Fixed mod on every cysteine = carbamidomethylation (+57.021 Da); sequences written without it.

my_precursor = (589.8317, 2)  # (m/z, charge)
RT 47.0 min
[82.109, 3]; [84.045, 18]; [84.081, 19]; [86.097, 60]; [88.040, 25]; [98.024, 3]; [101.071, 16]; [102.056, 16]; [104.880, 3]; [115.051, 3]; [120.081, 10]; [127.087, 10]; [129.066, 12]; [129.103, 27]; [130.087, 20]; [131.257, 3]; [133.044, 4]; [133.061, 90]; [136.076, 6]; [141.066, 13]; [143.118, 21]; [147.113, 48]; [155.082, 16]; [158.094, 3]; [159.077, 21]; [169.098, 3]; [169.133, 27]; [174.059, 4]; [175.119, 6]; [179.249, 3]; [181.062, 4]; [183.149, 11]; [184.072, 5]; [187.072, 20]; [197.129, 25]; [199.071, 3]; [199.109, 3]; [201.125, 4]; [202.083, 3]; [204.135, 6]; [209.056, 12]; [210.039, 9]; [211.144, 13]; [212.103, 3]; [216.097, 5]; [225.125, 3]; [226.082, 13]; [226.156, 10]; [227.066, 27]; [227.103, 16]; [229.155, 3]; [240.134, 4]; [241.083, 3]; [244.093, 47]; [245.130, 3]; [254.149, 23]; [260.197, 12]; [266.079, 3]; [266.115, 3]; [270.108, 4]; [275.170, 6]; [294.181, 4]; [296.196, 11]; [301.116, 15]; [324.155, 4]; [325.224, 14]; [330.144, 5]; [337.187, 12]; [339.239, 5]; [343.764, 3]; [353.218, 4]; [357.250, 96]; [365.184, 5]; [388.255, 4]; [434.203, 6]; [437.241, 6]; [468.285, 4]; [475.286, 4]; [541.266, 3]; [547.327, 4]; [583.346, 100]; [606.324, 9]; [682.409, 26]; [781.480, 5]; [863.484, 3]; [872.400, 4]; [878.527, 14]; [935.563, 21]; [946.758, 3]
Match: DQGPVVPEPLK
Est. probability: 0.99
Modifications: none | Formula: C53H87N13O17 | Calculated monoisotopic mass: 1177.6343 Da | Precursor error: +12.3 ppm | From protein: Microtubule associated protein 6 (MAP6, A0ABI7ZTN6) | Taxon: Felis catus | Precursor neutral mass: 1177.649 Da | Residues whose order the peaks leave open: D1-Q2, P7-E8
Identified fragments: 84.045 imm E-H2O, 84.081 imm K-NH3, 86.097 imm L/I, 88.040 a1, 101.071 imm Q, 102.056 imm E, 127.087 internal GP-CO, 129.103 y1-H2O, 130.087 y1-NH3, 147.113 y1, 155.082 internal GP, 169.133 internal PV-CO, 183.149 internal PL-CO, 197.129 internal PV, 199.109 internal PE-CO, 211.144 internal PL, 216.097 a2, 226.082 b2-H2O, 227.066 b2-NH3, 227.103 internal PE, 244.093 b2, 254.149 internal GPV, 260.197 y2, 296.196 internal PVV, 301.116 b3, 324.155 internal PEP, 339.239 y3-H2O, 353.218 internal GPVV, 357.250 y3, 437.241 internal PEPL, 468.285 y9^2+, 583.346 y5, 682.409 y6, 781.480 y7, 878.527 y8, 935.563 y9

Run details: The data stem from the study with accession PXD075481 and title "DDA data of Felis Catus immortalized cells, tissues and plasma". Organism of origin: Felis catus. Experimental condition: material: brain tissue; health: healthy. Cleavage enzyme: trypsin. MS instrument: Q Exactive HF | fragmentation: HCD.